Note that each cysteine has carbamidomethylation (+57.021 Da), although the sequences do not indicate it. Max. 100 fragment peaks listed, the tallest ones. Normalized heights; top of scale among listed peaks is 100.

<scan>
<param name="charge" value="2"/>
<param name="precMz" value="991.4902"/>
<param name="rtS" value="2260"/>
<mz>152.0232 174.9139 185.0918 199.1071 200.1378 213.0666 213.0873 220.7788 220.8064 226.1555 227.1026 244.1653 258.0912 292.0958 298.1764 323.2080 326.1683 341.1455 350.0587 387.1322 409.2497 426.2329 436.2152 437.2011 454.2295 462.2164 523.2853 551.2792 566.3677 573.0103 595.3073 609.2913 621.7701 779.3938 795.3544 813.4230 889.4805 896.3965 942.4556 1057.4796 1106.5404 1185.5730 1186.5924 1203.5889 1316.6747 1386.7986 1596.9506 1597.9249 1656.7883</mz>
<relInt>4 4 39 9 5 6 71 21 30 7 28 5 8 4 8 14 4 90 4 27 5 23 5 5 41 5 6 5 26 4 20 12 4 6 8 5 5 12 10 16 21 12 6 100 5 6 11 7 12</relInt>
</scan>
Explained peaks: 185.0918 = a2, 213.0873 = b2, 298.1764 = a3, 326.1683 = b3, 341.1455 = int(PEN), 454.2295 = int(IPEN), 462.2164 = y4, 551.2792 = int(PENLP), 595.3073 = int(PPLTAD), 609.2913 = y5, 779.3938 = b7, 795.3544 = y7, 896.3965 = y8, 1106.5404 = y10, 1185.5730 = y11-H2O, 1203.5889 = y11, 1316.6747 = y12, 1656.7883 = y15
What it could be:
1. [Delta:H(2)C(2)]-DAIPENLPPLTADFAEDK: 0.85
Modifications: an acetaldehyde adduct on the N-terminus; Theoretical neutral mass: 1980.9680 Da; Bond coverage: 9 of 17; Species: Bos taurus; Residues the ladder does not order: D1-A2, P4-N6, P9-L10, A12-D13, A15-K18

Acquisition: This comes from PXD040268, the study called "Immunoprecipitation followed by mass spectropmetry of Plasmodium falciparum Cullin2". Species sampled: Plasmodium falciparum 3D7. Experimental condition: material: asexual blood-stage parasites (saponin-isolated); genotype: PfCullin-2-cDDHA knock-in (HA-tagged); treatment: bait PfCullin-2-HA; extract: anti-HA immunoprecipitate. The proteins underwent trypsin digestion. Fragmentation by HCD; spectra measured on Q Exactive HF.